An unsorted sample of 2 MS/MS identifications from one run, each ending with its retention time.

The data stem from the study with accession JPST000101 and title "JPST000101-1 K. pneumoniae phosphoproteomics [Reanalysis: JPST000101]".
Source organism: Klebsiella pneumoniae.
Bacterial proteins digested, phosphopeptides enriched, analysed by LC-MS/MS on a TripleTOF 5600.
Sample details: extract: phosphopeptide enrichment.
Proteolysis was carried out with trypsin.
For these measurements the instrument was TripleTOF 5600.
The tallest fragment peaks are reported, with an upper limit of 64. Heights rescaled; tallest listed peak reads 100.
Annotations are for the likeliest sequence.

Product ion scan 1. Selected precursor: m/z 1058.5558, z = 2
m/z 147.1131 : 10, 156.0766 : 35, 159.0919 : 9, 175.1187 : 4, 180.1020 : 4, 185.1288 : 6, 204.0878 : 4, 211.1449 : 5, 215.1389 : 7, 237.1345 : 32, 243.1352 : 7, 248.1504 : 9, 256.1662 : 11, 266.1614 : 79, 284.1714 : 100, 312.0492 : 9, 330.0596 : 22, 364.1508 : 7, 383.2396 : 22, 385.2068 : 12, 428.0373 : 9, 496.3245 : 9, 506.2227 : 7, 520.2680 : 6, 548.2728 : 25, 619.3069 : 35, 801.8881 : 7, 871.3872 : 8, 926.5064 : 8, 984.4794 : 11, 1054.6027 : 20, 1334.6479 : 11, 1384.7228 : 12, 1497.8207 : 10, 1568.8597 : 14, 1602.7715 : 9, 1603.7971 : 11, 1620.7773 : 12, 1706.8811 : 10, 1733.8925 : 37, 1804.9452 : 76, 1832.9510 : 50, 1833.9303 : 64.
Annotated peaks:
147.1131 y1
185.1288 int(AI)
215.1389 int(IT)
237.1345 int(VH)
243.1352 int(IE)
256.1662 b3
266.1614 y2-H2O
284.1714 y2
364.1508 int(EYA)
383.2396 y3
385.2068 b4
496.3245 y4
548.2728 b5
619.3069 b6
801.8881 b15-H2O^2
1054.6027 y9
1384.7228 y12
1497.8207 y13
1568.8597 y14
1602.7715 b15-H2O
1620.7773 b15
1733.8925 b16
1804.9452 a17
1832.9510 b17
Assignment: AAIEYAITNDRDSVTLVHK (prob. 0.99)
tR = 46.5 min

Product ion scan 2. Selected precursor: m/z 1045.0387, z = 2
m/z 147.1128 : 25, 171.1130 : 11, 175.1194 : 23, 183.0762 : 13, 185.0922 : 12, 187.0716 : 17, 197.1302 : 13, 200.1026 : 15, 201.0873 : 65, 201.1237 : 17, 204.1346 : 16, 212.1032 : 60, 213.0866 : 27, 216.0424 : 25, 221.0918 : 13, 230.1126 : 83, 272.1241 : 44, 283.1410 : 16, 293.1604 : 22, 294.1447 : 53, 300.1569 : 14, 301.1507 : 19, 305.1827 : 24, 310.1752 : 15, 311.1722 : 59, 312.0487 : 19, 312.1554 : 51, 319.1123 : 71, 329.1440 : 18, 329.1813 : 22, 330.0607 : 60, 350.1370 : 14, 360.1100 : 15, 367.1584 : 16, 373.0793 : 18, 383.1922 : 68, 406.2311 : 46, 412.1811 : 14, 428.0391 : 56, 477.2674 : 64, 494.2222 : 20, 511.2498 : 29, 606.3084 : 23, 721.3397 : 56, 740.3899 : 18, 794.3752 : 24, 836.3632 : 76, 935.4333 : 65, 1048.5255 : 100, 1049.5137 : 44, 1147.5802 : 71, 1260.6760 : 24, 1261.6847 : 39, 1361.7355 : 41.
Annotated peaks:
147.1128 y1
171.1130 int(VA)
183.0762 int(AE-H2O)
200.1026 int(AQ)
201.0873 int(AE)
201.1237 int(TV)
204.1346 y2
212.1032 b2-H2O
213.0866 b2-NH3
230.1126 b2
272.1241 int(AEA)
283.1410 int(AQT-H2O)
300.1569 int(VAE)
301.1507 int(AQT)
305.1827 y3
311.1722 b3-H2O
312.1554 b3-NH3
329.1440 int(EAQ)
329.1813 b3
383.1922 b4-NH3
406.2311 y4
477.2674 y5
511.2498 b5-H2O
606.3084 y6
721.3397 y7
836.3632 y8
935.4333 y9
1048.5255 y10
1147.5802 y11
1260.6760 y12
1361.7355 y13
Assignment: QTVAEAQTLVLVDDEATTGK (prob. 0.99)
tR = 54.6 min